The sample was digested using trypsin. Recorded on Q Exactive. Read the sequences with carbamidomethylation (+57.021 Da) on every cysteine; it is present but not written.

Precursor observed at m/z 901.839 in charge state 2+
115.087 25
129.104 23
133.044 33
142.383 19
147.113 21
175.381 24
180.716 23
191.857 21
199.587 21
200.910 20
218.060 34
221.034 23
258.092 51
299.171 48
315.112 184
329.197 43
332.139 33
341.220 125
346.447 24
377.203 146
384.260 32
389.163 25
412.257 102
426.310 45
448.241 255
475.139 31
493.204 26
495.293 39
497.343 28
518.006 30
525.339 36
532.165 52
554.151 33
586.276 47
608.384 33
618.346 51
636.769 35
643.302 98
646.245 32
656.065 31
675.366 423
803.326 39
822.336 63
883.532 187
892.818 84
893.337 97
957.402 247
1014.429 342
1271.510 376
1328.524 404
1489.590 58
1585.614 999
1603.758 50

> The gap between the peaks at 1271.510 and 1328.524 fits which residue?
The peaks are 57.014 apart, matching glycine (G) with residue mass 57.021.

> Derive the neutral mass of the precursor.
1801.663 Da, found by subtracting 1.00728 from the m/z and multiplying the difference by 2.

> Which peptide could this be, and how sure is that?
CGPCGPCGPGCGPCGPR, probability 99%

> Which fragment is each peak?
y15 (1585.614), y13 (1328.524), y12 (1271.510), y10 (1014.429), y9 (957.402), b3 (315.112), y6 (643.302), precursor-NH3++ (893.337), precursor-H2O++ (892.818), b5 (532.165), internal PC (258.092), y5 (586.276), y3 (329.197), y7 (803.326), b2 (218.060), a1 (133.044), b4 (475.139)

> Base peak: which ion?
m/z 1585.614 is labelled y15, which refers to the last 15 residues (PCGPCGPGCGPCGPR), charge 1+.

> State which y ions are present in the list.
y3, y5, y6, y7, y9, y10, y12, y13 and y15.